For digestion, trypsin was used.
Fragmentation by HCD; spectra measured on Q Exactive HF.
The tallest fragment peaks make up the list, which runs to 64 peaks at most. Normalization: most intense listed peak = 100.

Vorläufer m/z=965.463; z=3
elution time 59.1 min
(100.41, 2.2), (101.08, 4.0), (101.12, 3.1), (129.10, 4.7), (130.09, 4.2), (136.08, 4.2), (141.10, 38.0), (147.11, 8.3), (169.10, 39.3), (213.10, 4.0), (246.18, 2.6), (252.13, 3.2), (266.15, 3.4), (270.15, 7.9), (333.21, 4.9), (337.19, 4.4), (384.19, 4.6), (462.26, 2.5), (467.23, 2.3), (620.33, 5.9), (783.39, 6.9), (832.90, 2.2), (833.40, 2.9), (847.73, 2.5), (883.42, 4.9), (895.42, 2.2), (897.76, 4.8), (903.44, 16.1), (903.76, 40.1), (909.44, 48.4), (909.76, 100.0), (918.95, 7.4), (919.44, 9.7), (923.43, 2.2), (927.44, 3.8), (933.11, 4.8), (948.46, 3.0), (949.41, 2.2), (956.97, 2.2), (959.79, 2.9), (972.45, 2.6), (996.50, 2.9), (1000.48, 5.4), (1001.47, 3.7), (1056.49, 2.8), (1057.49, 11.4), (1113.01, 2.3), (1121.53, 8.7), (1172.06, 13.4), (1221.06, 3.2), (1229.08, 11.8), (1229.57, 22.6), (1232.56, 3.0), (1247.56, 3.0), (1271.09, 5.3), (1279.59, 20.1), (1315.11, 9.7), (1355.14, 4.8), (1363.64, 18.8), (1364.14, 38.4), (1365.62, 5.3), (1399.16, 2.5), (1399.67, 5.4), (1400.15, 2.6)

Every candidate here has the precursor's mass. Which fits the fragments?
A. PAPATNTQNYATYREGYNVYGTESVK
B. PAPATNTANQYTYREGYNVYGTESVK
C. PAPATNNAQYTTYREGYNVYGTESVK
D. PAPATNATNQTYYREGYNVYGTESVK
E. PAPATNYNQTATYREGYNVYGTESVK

Answer: A

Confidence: high, 99%
Assigned peaks:
ion	m/z
y(1)-H2O	129.10
y(1)-NH3	130.09
immonium Y	136.08
a(2)	141.10
y(1)	147.11
b(2)	169.10
y(2)	246.18
PAT-H2O internal	252.13
b(3)	266.15
PAT internal	270.15
y(3)	333.21
b(4)	337.19
PATN internal	384.19
y(4)	462.26
y(6)	620.33
y(7)	783.39
y(14)²⁺	832.90
y(14)²⁺ iso1	833.40
y(15)²⁺	883.42
b(9)	895.42
y(16)²⁺	918.95
y(16)²⁺ iso1	919.44
y(25)³⁺	933.11
parent-NH3³⁺	959.79
y(9)	996.50
y(17)²⁺	1000.48
b(19)²⁺	1056.49
y(18)²⁺	1057.49
y(19)-NH3²⁺	1113.01
y(19)²⁺	1121.53
y(20)²⁺	1172.06
y(21)²⁺	1229.08
y(21)²⁺ iso1	1229.57
y(22)-NH3²⁺	1271.09
y(22)²⁺	1279.59
y(23)²⁺	1315.11
y(24)-NH3²⁺	1355.14
y(24)²⁺	1363.64
y(24)²⁺ iso1	1364.14
b(25)-H2O²⁺	1365.62
y(25)²⁺	1399.16
y(25)²⁺ iso1	1399.67